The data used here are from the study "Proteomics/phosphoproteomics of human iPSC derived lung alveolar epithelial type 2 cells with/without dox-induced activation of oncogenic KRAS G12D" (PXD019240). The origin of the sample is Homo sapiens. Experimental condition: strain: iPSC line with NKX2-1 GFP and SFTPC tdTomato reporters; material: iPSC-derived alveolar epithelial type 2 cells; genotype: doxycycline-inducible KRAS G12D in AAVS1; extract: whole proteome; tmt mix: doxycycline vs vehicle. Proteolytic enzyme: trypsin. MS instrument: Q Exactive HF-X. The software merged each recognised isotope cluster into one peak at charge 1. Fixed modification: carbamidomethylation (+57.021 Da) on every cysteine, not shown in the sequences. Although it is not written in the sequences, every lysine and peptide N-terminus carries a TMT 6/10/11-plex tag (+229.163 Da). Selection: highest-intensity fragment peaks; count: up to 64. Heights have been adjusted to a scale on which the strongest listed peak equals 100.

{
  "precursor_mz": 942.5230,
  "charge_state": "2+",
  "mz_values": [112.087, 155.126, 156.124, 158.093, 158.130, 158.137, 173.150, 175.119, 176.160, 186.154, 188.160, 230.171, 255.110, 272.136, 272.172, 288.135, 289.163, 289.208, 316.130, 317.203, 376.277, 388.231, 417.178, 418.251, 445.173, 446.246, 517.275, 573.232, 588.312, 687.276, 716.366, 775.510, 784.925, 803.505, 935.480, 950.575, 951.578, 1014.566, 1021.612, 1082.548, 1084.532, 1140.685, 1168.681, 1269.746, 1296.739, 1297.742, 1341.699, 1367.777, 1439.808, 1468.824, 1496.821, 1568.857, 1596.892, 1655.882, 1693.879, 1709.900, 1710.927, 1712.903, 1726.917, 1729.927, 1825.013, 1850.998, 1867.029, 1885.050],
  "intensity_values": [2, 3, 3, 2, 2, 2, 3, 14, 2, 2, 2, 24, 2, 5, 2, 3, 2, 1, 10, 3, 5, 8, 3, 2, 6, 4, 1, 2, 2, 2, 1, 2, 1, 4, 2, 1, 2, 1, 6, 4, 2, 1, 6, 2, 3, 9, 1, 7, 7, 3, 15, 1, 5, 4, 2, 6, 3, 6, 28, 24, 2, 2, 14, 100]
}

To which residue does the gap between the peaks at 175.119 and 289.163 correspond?
The separation is 114.044, consistent with asparagine (N) at residue mass 114.043.

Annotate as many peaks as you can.
ion	m/z
y1	175.12
y2	289.16
y3	388.23
y4	517.28
y5	588.31
y6	716.37
b1	317.20
b2	446.25
b3	803.51
b4	950.58
b5	1021.61
b6	1168.68
b7	1296.74
b8	1367.78
b9	1496.82
y1-NH3	158.09
y2-NH3	272.14
a1	289.21
a2	418.25
a3	775.51
a6	1140.69
a9	1468.82
immonium R-NH3	112.09
cleaved tag	230.17

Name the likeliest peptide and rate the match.
SEKFAFQAEVNR (confidence 99%)

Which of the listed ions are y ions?
y1, y2, y3, y4, y5 and y6.